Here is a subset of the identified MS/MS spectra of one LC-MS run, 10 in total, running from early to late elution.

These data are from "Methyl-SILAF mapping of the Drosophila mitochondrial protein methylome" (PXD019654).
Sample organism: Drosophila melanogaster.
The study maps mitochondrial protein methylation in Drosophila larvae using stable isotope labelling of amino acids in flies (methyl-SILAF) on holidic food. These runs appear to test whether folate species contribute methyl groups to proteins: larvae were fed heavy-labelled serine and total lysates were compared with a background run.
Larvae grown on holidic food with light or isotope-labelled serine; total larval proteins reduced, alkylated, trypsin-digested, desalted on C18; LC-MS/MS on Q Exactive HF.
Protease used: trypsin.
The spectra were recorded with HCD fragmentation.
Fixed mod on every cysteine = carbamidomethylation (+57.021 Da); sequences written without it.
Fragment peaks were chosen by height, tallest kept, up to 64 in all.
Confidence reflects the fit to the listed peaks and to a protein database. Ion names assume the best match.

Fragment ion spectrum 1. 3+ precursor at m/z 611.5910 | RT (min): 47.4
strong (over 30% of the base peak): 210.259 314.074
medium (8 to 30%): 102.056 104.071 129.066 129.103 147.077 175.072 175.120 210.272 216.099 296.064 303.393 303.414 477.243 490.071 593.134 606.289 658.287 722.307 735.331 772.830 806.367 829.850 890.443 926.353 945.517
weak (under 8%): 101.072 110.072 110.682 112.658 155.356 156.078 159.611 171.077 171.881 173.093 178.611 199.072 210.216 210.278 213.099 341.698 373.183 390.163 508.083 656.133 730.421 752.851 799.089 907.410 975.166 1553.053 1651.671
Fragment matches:
175.12	y(1)
477.24	y(4)
606.29	y(5)
735.33	y(6)
806.37	y(7)
907.41	y(8)
722.31	y(13)++
772.83	y(14)++
829.85	y(15)++
175.07	b(2)
390.16	b(4)
926.35	b(9)
373.18	y(3)-NH3
147.08	a(2)
101.07	immonium Q
102.06	immonium E
Best hit: SSNTEAAQDTAEESQSR and a sodium ion in place of a proton (+21.982 Da), position not fixed by the fragments
Posterior probability: 90%
Precursor neutral mass: 1831.751 Da

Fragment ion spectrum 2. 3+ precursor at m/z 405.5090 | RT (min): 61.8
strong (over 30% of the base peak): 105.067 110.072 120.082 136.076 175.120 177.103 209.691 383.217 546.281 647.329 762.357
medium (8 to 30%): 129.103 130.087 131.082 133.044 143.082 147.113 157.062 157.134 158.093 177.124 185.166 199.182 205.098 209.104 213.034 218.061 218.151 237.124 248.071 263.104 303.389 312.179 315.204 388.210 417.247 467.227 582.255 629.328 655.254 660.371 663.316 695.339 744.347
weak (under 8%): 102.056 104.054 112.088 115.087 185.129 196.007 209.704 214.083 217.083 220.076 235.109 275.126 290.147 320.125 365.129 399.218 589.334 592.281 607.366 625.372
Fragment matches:
175.12	y(1)
312.18	y(2)
383.22	y(3)
546.28	y(4)
647.33	y(5)
762.36	y(6)
248.07	b(2)
158.09	y(1)-NH3
744.35	y(6)-H2O
220.08	a(2)
177.10	internal GF-CO
205.10	internal GF
209.10	internal AH
217.08	internal DT
218.06	internal CG
235.11	internal YA
263.10	internal FD
320.13	internal GFD
365.13	internal CGF
110.07	immonium H
112.09	immonium R-NH3
120.08	immonium F
133.04	immonium C(cam)
136.08	immonium Y
Best hit: SCGFDTYAHR at M+1
Posterior probability: 99%
PTMs: only the fixed ones | Theoretical neutral mass: 1212.4982 Da | Bonds covered: 7 of 9 | Precursor neutral mass: 1213.505 Da (M+1 peak)

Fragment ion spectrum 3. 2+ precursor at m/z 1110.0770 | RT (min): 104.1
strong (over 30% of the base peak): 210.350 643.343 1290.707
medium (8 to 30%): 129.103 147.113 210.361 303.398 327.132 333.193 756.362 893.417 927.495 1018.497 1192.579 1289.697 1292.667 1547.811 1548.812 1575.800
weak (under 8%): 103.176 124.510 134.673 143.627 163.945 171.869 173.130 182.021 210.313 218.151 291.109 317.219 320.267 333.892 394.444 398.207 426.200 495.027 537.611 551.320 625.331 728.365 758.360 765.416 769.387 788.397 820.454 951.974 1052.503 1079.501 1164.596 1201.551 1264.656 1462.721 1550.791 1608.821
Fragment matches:
147.11	y(1)
218.15	y(2)
317.22	y(3)
643.34	y(7)
927.50	y(10)
756.36	b(5)
893.42	b(6)
1079.50	b(7)
1192.58	b(8)
1462.72	b(11)
1575.80	b(12)
788.40	b(12)++
129.10	y(1)-H2O
625.33	y(7)-H2O
728.37	a(5)
1164.60	a(8)
1547.81	a(12)
327.13	internal PGGD
426.20	internal PGGDV
1548.81	a(12) iso1
Best hit: FREWHHWLVGNIPGGDVAK at M+1
Posterior probability: 99%
PTMs: none | Theoretical neutral mass: 2217.1232 Da | Bonds covered: 10 of 18 | Precursor neutral mass: 2218.139 Da (M+1 peak)

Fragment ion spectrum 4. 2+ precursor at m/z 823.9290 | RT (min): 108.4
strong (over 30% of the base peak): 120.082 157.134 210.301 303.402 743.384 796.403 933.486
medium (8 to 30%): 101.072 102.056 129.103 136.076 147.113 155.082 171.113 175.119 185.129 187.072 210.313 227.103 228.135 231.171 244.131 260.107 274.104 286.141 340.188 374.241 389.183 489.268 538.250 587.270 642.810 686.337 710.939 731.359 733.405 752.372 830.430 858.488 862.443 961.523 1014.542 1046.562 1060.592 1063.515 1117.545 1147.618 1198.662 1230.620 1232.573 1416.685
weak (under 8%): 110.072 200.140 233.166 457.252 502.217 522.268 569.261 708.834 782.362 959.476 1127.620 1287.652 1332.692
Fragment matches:
231.17	y(2)
961.52	y(9)
1060.59	y(10)
185.13	b(2)
587.27	b(6)
686.34	b(7)
1117.55	b(11)
1230.62	b(12)
1287.65	b(13)
1416.69	b(14)
569.26	b(6)-H2O
157.13	a(2)
102.06	immonium E
Best hit: ALSDAEVSKSEIGEVL
Posterior probability: 90%
PTMs: none | Theoretical neutral mass: 1645.8410 Da | Bonds covered: 7 of 15 | Precursor neutral mass: 1645.843 Da

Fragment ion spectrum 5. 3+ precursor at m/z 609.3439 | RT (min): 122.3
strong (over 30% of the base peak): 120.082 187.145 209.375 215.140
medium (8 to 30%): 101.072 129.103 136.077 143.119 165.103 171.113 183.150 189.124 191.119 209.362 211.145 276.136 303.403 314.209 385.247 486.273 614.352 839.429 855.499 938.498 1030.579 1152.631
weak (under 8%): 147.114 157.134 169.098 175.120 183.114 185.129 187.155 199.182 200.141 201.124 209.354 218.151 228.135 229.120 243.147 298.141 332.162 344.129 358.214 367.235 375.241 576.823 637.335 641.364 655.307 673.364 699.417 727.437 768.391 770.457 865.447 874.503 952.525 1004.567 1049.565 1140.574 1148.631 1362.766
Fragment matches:
189.12	y(2)
215.14	b(2)
314.21	b(3)
385.25	b(4)
855.50	b(8)
1152.63	b(11)
576.82	b(11)++
1362.77	b(13)
171.11	y(2)-H2O
367.24	b(4)-H2O
187.15	a(2)
157.13	internal AI-CO
169.10	internal AP
183.15	internal PI-CO
185.13	internal AI
200.14	internal IN-CO
211.15	internal PI
228.14	internal IN
243.15	internal NK
276.14	internal FQ
298.14	internal PEA
358.21	internal PIF
486.27	internal PIFQ
101.07	immonium Q
120.08	immonium F
Best hit: TIVAINKDPEAPIFQVA
Posterior probability: 90%
PTMs: none | Theoretical neutral mass: 1824.9985 Da | Bonds covered: 7 of 16 | Precursor neutral mass: 1825.010 Da

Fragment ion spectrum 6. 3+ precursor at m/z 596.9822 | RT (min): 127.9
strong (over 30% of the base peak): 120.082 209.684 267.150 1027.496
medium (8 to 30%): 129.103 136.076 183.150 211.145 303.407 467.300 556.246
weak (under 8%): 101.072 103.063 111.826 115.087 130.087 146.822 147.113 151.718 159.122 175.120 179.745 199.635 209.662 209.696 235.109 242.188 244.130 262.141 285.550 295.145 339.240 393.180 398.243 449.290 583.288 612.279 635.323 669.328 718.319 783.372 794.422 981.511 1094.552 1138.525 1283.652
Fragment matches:
147.11	y(1)
262.14	y(2)
393.18	y(3)
556.25	y(4)
669.33	y(5)
783.37	y(6)
1027.50	y(8)
1283.65	y(10)
295.15	b(2)
129.10	y(1)-H2O
130.09	y(1)-NH3
244.13	y(2)-H2O
1138.53	y(9)-NH3
267.15	a(2)
183.15	internal PL-CO
211.15	internal PL
242.19	internal LK
339.24	internal PLK
467.30	internal PLKQ
635.32	internal PFNLY
101.07	immonium Q
120.08	immonium F
136.08	immonium Y
Best hit: FFPLKQPFNLYMDK at M+1
Posterior probability: 99%
PTMs: none | Theoretical neutral mass: 1786.9116 Da | Bonds covered: 9 of 13 | Precursor neutral mass: 1787.925 Da (M+1 peak)

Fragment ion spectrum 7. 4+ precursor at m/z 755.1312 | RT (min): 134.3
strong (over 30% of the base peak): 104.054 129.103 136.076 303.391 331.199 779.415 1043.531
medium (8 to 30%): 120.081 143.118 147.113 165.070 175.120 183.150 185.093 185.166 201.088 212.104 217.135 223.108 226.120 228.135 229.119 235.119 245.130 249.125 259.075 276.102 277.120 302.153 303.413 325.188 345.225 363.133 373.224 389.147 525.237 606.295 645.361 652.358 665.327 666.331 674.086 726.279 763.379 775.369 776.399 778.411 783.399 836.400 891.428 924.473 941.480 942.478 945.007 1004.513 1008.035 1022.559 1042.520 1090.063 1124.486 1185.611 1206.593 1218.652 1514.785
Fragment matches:
147.11	y(1)
331.20	y(3)
645.36	y(6)
776.40	y(7)
891.43	y(8)
1004.51	y(9)
1218.65	y(11)
1514.79	y(14)
1008.04	y(19)++
276.10	b(2)
363.13	b(3)
726.28	b(6)
129.10	y(1)-H2O
212.10	b(2)-CH4SO
259.08	b(2)-NH3
775.37	b(7)-CH4SO
226.12	internal GAP
373.22	internal PFK
104.05	immonium M
120.08	immonium F
136.08	immonium Y
Best hit: M[Oxidation]QSYAELYGAPFKPAQTLLDMAKDPSK at M+1
Posterior probability: 90%
PTMs: oxidation on M1 | Theoretical neutral mass: 3015.4722 Da | Bonds covered: 12 of 26 | Precursor neutral mass: 3016.496 Da (M+1 peak)

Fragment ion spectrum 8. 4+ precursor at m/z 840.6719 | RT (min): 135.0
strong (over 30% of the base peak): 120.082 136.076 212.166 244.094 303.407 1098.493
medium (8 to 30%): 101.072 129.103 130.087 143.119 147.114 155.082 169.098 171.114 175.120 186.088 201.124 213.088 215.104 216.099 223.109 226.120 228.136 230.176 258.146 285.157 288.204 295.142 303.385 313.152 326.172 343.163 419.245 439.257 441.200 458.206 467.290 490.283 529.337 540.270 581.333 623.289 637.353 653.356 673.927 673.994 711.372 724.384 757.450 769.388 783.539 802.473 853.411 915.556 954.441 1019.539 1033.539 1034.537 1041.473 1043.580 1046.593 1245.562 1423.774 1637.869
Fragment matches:
175.12	y(1)
288.20	y(2)
419.25	y(3)
490.28	y(4)
637.35	y(5)
724.38	y(6)
954.44	y(8)
1041.47	y(9)
1098.49	y(10)
1245.56	y(11)
623.29	y(11)++
215.10	b(2)
540.27	b(5)
653.36	b(6)
1637.87	b(16)
711.37	b(14)-H2O++
155.08	internal PG
186.09	internal NA
201.12	internal VT
213.09	internal DP
216.10	internal GAS
226.12	internal PGA
228.14	internal IN
258.15	internal KE
313.15	internal PGAS
326.17	internal PDL
439.26	internal PDLI
441.20	internal DPDL
120.08	immonium F
136.08	immonium Y
Best hit: VDPDLINAGKESVTVVPGASYFGSDDSFAMIR at M+2
Posterior probability: 90%
PTMs: none | Theoretical neutral mass: 3356.6235 Da | Bonds covered: 14 of 31 | Precursor neutral mass: 3358.658 Da (M+2 peak)

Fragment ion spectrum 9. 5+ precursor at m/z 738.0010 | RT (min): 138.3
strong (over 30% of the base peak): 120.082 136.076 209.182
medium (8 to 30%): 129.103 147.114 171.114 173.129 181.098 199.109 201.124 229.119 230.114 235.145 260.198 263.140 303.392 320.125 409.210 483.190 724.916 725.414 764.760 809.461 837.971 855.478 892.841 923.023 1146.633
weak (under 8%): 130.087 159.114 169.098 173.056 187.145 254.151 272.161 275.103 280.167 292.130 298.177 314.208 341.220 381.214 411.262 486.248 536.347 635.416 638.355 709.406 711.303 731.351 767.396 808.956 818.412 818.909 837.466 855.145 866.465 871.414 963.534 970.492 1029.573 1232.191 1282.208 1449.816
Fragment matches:
147.11	y(1)
260.20	y(2)
187.15	y(3)++
536.35	y(4)
635.42	y(5)
1029.57	y(18)++
1146.63	y(20)++
764.76	y(20)+++
1282.21	y(23)++
855.15	y(23)+++
892.84	y(24)+++
173.06	b(2)
320.13	b(3)
483.19	b(4)
711.30	b(6)
129.10	y(1)-H2O
130.09	y(1)-NH3
292.13	a(3)
169.10	internal AP
171.11	internal GL
173.13	internal TV-CO
181.10	internal PT-H2O
199.11	internal PT
201.12	internal TV
229.12	internal VE
235.15	internal YV-CO
254.15	internal ITG-H2O
263.14	internal YV
272.16	internal ITG
280.17	internal PTV-H2O
298.18	internal PTV
314.21	internal TVI
411.26	internal PTVI
120.08	immonium F
136.08	immonium Y
855.48	y(23)+++ iso1
Best hit: DGFYVEPTVITGLPHDASVVHRETFAPIVYILK at M+2
Posterior probability: 90%
PTMs: none | Theoretical neutral mass: 3682.9399 Da | Bonds covered: 13 of 32 | Precursor neutral mass: 3684.969 Da (M+2 peak)

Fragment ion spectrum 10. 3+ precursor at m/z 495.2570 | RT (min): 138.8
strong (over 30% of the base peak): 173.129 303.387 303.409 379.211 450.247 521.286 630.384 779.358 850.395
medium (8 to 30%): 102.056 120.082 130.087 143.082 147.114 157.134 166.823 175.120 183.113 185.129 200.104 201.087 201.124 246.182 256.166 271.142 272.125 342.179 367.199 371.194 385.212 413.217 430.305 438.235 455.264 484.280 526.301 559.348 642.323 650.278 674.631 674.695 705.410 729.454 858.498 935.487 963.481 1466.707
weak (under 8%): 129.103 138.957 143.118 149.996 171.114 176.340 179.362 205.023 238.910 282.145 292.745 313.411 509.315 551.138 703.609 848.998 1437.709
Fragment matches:
175.12	y(1)
379.21	y(3)
450.25	y(4)
521.29	y(5)
705.41	y(7)
642.32	y(12)++
201.12	b(2)
779.36	b(7)
850.40	b(8)
963.48	b(9)
183.11	b(2)-H2O
173.13	a(2)
935.49	a(9)
143.08	internal AA
157.13	internal AL-CO
185.13	internal AL
200.10	internal AAG
256.17	internal ALA
371.19	internal ADAL
120.08	immonium F
Best hit: SLLQEADALAAGFR with a sodium ion in place of a proton (+21.982 Da); the site is not settled
Posterior probability: 90%
Precursor neutral mass: 1482.749 Da